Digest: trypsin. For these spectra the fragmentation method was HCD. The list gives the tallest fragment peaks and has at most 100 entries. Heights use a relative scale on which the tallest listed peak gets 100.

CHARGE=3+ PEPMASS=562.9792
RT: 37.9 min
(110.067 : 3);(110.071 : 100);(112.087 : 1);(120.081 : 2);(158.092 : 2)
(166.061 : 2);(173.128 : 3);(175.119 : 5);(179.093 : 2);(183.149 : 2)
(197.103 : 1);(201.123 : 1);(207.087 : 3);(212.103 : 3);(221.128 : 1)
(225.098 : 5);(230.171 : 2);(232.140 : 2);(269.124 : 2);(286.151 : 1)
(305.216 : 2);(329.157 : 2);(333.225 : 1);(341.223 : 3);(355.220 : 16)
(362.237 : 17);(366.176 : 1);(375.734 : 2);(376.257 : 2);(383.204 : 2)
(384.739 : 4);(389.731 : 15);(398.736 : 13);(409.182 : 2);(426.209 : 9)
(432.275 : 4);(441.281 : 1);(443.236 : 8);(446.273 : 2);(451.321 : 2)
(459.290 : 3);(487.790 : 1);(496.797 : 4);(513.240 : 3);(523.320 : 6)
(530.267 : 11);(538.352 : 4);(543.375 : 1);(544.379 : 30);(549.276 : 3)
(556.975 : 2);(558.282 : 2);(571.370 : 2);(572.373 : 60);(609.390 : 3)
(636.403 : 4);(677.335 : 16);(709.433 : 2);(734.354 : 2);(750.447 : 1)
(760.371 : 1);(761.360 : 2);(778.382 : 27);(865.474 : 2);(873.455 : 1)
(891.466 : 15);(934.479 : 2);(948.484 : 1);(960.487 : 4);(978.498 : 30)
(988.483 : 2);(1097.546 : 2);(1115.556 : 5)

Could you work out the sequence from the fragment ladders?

For precursor m/z 562.9792 and charge 3+: neutral mass 1685.916 Da.

y ladder, read from the C-terminal end, beginning with water plus a proton (19.018):
y1 175.119: +156.101 = R
y2 232.140: +57.021 = G
y4 443.236: +211.096 = tentatively N + P, order unknown
y5 530.267: +87.031 = S
y6 677.335: +147.068 = F
y7 778.382: +101.047 = T
y8 891.466: +113.084 = L/I
y9 978.498: +87.032 = S
y10 1115.556: +137.058 = H
What remains between the final y ion and the whole peptide (MH+)? 571.37 = an unassigned stretch

Starting from a proton (1.007), the b series reads from the N-terminus:
b1 362.237: +361.230 = G with the terminal +304.21
b2 459.290: +97.053 = P
b3 572.373: +113.083 = L/I
b4 709.433: +137.060 = H

So far the sequence reads [+304.2071]-GPLHSLTFS<211.096>GR, with masses in place of the unread parts. Leu and Ile weigh the same, so both are written L.

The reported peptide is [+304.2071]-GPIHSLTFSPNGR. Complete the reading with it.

PN accounts for the 211.096 gap (calc. 211.096).
The peptide's calculated mass is 1685.917 Da.

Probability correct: 0.99
Identified fragments: H immonium = 110.071, R-NH3 immonium = 112.087, F immonium = 120.081, y1-NH3 = 158.092, SL-CO internal = 173.128, y1 = 175.119, HS-CO internal = 197.103, SL internal = 201.123, HS-H2O internal = 207.087, PN internal = 212.103, HS internal = 225.098, y2 = 232.140, PNG internal = 269.124, tag ion = 305.216, y3-NH3 = 329.157, b4²⁺ = 355.220, b1 = 362.237, b5-H2O²⁺ = 389.731, b5²⁺ = 398.736, y4-NH3 = 426.209, b2-H2O = 441.281, y4 = 443.236, b6-H2O²⁺ = 446.273, b2 = 459.290, b7-H2O²⁺ = 496.797, y5-NH3 = 513.240, y5 = 530.267, a3 = 544.379, y10-H2O²⁺ = 549.276, p-H2O³⁺ = 556.975, y10²⁺ = 558.282, b3 = 572.373, y6 = 677.335, b4 = 709.433, y7-H2O = 760.371, y7-NH3 = 761.360, y7 = 778.382, y8-H2O = 873.455, y8 = 891.466, y9-H2O = 960.487, y9 = 978.498, y10-H2O = 1097.546, y10 = 1115.556